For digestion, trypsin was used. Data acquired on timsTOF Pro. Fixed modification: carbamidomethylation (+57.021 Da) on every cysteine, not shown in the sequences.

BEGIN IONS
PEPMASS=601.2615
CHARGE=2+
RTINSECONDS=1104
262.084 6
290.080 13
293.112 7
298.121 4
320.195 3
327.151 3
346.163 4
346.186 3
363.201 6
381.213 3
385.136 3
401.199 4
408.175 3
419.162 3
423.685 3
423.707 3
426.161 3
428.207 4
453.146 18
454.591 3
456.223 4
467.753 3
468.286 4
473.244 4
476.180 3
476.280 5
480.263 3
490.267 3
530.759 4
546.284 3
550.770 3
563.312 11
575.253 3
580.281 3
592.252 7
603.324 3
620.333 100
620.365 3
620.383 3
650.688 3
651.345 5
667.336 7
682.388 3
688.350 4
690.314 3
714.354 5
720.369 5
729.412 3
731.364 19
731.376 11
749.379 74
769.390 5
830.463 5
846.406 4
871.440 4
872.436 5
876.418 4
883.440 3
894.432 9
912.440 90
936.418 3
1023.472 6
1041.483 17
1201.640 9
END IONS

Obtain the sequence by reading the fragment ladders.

The precursor appears at m/z 601.2615 with charge 2+; its neutral mass is 1200.508 Da.

y ladder (C-terminus first), start = water + proton (19.018):
y? 363.201: +344.183 = a stretch of undetermined residues
y? 476.280: +113.079 = L/I
y? 563.312: +87.032 = S
y? 620.333: +57.021 = G
y? 749.379: +129.046 = E
y? 912.440: +163.061 = Y
y? 1041.483: +129.043 = E
Going from the last y ion to the whole peptide (MH+): 160.03 = C(+57.02)

b ions, from the N-terminus, starting at a proton (1.007):
b2 290.080: +289.073 = maybe C(+57.02) + E; order not shown
b3 453.146: +163.066 = Y

These singly charged ions give only part of the sequence: CEYEGSL(344.183 Da). L stands for leucine or isoleucine, which have the same mass.

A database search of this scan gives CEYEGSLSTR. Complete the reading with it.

The gap of 344.183 is STR, calculated 344.181.
The whole peptide comes to 1200.508 Da, against 1200.508 measured.

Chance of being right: 99%
Explained peaks:
* 262.08 = a2
* 290.08 = b2
* 293.11 = internal EY
* 363.20 = y3
* 453.15 = b3
* 476.28 = y4
* 546.28 = y5-NH3
* 563.31 = y5
* 592.25 = precursor-H2O^2+
* 620.33 = y6
* 731.36 = y7-H2O
* 749.38 = y7
* 894.43 = y8-H2O
* 912.44 = y8
* 1023.47 = y9-H2O
* 1041.48 = y9